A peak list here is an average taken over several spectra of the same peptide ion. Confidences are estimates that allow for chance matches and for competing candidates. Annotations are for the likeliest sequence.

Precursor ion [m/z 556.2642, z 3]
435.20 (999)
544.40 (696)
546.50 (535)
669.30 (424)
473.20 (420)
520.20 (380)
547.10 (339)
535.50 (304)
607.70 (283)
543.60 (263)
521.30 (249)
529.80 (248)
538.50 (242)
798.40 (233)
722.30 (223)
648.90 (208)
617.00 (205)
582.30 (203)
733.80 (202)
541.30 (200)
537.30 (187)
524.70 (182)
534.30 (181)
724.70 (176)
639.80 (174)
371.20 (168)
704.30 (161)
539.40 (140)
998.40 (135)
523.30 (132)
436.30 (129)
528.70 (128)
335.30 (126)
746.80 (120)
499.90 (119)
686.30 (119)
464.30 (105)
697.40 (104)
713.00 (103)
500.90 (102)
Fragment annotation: y3 at 435.20 | y5 at 669.30 | y7 2+ at 473.20 | b10 2+ at 543.60 | y6 at 798.40 | b7 at 722.30 | y10 2+ at 648.90 | b11 2+ at 617.00 | y4 at 582.30 | y12 2+ at 733.80 | b6-H2O at 541.30 | b10-H2O 2+ at 534.30 | y10-H2O 2+ at 639.80 | b4 at 371.20 | b9 at 998.40 | y3 iso1 at 436.30 | y5 2+ at 335.30 | b13 2+ at 746.80 | b9 2+ at 499.90
Match: ISAVSTYFESM[Oxidation]PYR (very strong, 99%)
Modified residues: oxidation on M11
Molecular formula: C75H111N17O24S
Calculated monoisotopic mass: 1665.7709 Da
Share of listed intensity explained: 49%
Residues whose order the peaks leave open: I1-S2, A3-V4, S5-Y7, P12-Y13

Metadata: Sample from Schizosaccharomyces pombe. The technique used to fragment the peptides was CID. Fragments were measured at unit resolution, so match them within 0.5 m/z.